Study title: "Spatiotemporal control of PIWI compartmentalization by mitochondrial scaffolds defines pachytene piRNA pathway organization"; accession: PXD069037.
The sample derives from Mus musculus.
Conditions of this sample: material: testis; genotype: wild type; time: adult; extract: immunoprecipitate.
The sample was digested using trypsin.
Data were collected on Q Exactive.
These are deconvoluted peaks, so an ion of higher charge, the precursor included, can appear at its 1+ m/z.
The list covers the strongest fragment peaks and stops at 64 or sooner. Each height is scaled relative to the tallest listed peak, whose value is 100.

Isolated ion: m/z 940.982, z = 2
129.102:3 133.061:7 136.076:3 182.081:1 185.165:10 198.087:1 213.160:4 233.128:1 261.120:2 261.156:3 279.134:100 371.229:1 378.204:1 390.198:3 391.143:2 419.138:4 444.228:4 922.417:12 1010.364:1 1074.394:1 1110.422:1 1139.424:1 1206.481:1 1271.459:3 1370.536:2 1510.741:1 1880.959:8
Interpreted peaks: y4 (444.228), y15 (1510.741), b3 (371.229), y1-H2O (129.102), p (1880.959)
Sequences that fit:
1) KLEPSGPISTINPCPPCK (low)
Measured neutral mass: 1879.949 Da